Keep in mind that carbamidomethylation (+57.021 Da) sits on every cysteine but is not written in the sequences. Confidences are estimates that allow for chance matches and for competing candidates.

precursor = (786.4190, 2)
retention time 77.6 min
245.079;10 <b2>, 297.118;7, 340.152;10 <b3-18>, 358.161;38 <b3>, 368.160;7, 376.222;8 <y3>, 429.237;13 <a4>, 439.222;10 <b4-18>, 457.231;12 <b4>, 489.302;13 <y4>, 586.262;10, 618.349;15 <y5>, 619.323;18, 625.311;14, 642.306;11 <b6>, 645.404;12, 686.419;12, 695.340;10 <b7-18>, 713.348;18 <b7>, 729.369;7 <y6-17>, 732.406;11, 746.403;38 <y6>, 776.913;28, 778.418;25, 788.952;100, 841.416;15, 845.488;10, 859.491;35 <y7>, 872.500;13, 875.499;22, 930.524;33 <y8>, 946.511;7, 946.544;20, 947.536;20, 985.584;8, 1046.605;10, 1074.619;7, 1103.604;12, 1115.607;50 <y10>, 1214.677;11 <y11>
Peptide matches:
* EDLVGQALQELQTK - 0.99
Molecular formula: C67H114N18O25; Precursor error: +2.0 ppm; Matched intensity: 47%; Bond coverage: 9 of 13; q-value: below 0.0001

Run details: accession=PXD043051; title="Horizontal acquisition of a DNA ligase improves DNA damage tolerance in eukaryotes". The sample comes from Adineta vaga. The sample: material: whole animal soluble protein extract. enzyme=trypsin. Measured on timsTOF Pro.